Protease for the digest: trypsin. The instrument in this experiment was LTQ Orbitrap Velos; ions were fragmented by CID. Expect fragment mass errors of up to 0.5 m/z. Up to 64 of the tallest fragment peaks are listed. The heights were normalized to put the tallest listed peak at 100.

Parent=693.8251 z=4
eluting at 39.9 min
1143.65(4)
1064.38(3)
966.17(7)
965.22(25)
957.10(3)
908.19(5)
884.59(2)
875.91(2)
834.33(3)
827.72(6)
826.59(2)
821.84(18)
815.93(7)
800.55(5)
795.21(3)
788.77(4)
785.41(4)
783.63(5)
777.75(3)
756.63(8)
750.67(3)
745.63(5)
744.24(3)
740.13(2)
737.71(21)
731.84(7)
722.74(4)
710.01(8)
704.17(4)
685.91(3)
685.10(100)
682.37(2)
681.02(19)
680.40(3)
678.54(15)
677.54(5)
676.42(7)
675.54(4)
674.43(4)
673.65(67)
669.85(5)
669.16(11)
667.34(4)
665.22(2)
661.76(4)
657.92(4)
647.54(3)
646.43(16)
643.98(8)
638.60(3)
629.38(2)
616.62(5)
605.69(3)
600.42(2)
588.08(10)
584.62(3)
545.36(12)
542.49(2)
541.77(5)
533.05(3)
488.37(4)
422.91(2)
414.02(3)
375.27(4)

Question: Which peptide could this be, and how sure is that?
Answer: YEDIKENITM(+15.99)REEM(+15.99)NPTTGIAER (99%)

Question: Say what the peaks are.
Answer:
375.27 → y(3)
488.37 → y(4)
545.36 → y(5)
646.43 → y(6)
682.37 → y(12)++
884.59 → y(15)++
965.22 → b(15)++
643.98 → b(15)+++
710.01 → b(17)+++
673.65 → y(12)-H2O++
647.54 → y(6) isotope

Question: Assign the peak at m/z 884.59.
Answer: m/z 884.59 is assigned as y(15)++, that is, the last 15 residues (TMREEMNPTTGIAER), charge 2+.